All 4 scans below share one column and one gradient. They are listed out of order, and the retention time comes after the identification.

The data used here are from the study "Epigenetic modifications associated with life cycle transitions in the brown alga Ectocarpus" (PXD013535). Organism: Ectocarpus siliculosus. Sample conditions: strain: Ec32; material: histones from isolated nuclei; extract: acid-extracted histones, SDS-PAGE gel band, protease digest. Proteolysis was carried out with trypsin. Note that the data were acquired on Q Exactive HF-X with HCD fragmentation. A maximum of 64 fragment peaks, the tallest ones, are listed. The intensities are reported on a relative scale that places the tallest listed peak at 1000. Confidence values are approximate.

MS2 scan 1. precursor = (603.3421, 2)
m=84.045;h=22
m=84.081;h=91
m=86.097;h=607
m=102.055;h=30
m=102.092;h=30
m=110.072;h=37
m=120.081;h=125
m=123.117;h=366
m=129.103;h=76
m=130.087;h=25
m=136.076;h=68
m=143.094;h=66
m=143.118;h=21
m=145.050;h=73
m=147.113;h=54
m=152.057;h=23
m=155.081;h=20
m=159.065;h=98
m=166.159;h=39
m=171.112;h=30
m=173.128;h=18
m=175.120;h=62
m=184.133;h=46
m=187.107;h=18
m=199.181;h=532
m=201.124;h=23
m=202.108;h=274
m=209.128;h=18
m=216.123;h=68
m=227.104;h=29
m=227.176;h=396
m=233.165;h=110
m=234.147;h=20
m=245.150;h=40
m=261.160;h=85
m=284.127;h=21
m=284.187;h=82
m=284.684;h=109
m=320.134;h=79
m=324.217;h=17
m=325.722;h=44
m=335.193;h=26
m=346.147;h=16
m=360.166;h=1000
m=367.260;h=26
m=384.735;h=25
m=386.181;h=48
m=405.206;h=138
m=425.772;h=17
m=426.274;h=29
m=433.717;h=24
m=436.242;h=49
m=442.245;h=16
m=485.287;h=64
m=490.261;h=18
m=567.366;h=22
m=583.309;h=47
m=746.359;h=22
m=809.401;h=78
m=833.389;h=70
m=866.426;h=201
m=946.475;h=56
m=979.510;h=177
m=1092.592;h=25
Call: ILLGPEFTTSK
Posterior probability: 99%
Other possibilities: none
Annotation: 84.045 (imm(E-18)), 84.081 (imm(K-17)), 86.097 (imm(L/I)), 102.055 (imm(E)), 120.081 (imm(F)), 129.103 (y1-18), 130.087 (y1-17), 143.118 (int(LG-28)), 147.113 (y1), 155.081 (int(GP)), 171.112 (int(LG)), 199.181 (a2), 227.104 (int(PE)), 227.176 (b2), 234.147 (y2), 335.193 (y3), 405.206 (y7^2), 433.717 (y8^2), 436.242 (y4), 490.261 (y9^2), 583.309 (y5), 809.401 (y7), 866.426 (y8), 979.510 (y9), 1092.592 (y10)
Recorded at 61.7 min

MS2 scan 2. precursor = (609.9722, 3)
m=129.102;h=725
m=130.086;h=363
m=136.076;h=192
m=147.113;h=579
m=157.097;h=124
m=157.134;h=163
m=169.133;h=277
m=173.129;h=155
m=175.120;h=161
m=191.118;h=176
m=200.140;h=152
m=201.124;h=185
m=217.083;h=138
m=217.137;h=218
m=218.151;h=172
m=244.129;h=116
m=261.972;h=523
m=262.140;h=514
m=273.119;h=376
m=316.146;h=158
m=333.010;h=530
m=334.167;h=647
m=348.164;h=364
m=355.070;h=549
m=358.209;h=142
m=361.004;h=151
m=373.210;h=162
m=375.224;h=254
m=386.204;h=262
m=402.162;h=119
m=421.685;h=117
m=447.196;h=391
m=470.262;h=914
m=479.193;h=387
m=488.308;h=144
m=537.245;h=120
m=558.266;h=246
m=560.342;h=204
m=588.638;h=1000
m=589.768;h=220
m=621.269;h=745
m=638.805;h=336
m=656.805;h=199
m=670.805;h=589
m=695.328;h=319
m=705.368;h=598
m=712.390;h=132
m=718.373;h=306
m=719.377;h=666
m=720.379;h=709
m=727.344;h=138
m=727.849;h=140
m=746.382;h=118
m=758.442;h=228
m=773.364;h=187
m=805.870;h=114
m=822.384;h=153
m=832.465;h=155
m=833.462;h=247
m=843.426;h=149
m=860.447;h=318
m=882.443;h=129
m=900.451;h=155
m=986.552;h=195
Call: GREQSHM(+15.99)DLGNVLLDK
Posterior probability: 99%
Other possibilities: none
Annotation: 129.102 (y1-18), 130.086 (y1-17), 147.113 (y1), 244.129 (y2-18), 262.140 (y2), 348.164 (b6^2), 375.224 (y3), 421.685 (b7^2), 479.193 (b8^2), 488.308 (y4), 558.266 (b5), 588.638 (prec-64^3), 621.269 (b11^2), 670.805 (b12^2), 695.328 (b6), 727.344 (b13^2), 727.849 (b13^2 isotope), 758.442 (y7), 986.552 (y9)
Recorded at 39.3 min

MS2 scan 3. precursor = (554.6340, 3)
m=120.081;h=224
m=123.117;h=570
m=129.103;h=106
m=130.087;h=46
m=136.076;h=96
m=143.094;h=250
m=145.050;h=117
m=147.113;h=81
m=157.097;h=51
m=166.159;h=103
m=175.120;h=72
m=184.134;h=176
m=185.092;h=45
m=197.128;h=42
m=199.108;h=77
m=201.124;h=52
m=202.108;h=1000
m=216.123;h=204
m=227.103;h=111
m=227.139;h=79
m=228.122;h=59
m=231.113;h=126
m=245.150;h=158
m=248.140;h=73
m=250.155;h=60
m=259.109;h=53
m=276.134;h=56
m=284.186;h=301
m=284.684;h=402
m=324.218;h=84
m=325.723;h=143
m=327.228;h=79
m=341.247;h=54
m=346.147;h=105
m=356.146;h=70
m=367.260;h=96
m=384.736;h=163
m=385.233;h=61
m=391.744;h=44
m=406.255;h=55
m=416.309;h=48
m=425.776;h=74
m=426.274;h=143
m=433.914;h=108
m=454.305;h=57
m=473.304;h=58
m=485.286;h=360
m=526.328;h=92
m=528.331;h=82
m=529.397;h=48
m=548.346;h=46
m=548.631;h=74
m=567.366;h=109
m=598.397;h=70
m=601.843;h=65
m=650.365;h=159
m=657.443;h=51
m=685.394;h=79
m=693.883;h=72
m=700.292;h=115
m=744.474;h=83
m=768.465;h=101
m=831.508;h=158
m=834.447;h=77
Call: QFSPEEISSQILRK
Posterior probability: 99%
Other possibilities: none
Annotation: 120.081 (imm(F)), 129.103 (y1-18), 130.087 (y1-17), 147.113 (y1), 248.140 (a2), 259.109 (b2-17), 276.134 (b2), 433.914 (y11^3), 548.631 (prec-18^3), 601.843 (y10^2), 650.365 (y11^2), 657.443 (y5), 693.883 (y12^2), 700.292 (b6-18), 744.474 (y6), 831.508 (y7)
Recorded at 63.0 min

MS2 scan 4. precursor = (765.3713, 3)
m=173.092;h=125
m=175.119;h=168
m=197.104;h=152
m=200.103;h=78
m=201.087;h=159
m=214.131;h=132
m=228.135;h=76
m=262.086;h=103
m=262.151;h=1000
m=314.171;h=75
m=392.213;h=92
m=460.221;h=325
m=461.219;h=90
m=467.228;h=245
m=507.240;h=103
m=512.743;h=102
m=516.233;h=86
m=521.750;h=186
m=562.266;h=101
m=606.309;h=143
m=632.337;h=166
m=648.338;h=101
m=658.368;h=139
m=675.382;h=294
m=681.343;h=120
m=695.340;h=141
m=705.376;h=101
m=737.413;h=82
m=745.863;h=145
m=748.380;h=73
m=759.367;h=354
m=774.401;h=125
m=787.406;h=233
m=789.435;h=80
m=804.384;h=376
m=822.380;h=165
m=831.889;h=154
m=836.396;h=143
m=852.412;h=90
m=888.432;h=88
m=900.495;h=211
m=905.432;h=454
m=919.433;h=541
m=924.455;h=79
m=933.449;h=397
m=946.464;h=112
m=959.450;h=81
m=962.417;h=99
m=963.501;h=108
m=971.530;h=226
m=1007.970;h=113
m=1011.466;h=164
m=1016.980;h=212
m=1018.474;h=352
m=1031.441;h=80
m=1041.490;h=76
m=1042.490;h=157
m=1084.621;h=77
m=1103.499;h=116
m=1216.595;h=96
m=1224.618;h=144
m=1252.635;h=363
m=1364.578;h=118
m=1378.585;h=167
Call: GRPLFAFSSMSAHTGDLAADSR
Posterior probability: 99%
Other possibilities: none
Annotation: 175.119 (y1), 197.104 (b2-17), 214.131 (b2), 262.151 (y2), 512.743 (y10-18^2), 521.750 (y10^2), 632.337 (y6), 695.340 (b13^2), 745.863 (b14^2), 759.367 (prec-18^3), 789.435 (b7), 804.384 (y8), 831.889 (b16^2), 888.432 (b17^2), 905.432 (y9), 963.501 (b9), 1007.970 (b20-18^2), 1016.980 (b20^2), 1042.490 (y10)
Recorded at 57.1 min